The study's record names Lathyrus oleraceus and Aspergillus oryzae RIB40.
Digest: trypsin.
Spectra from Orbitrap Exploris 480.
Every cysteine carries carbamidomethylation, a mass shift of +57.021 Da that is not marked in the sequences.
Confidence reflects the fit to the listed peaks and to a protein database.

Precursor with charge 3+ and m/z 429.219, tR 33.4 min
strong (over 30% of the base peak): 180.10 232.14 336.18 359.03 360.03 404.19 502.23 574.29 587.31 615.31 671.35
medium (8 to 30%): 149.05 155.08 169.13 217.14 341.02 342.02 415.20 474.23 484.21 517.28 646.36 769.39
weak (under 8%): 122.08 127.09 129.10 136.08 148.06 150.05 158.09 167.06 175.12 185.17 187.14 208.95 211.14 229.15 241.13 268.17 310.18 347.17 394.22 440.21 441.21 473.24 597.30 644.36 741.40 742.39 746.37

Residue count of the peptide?
Its length is 12 residues.

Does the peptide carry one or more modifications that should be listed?
No.

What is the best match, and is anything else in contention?
1) REESLPGIGDGR | 0.99

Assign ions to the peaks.
175.12  y1 +R
232.14  y2 +G
347.17  y3 +D
404.19  y4 +G
517.28  y5 +I
574.29  y6 +G
671.35  y7 +P
336.18  y7++
415.20  b3 +REE
502.23  b4 +S
615.31  b5 +L
769.39  b7 +PG
158.09  y1-NH3
484.21  b4-H2O
597.30  b5-H2O
474.23  a4
587.31  a5
127.09  int. PG-CO
155.08  int. PG
211.14  int. LP
268.17  int. LPG
440.21  int. PGIGD

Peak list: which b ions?
b3, b4, b5 and b7.

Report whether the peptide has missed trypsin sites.
1, after R1.

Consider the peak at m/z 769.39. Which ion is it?
At m/z 769.39 the ion is b7, which denotes the first 7 residues (REESLPG), charge 1+.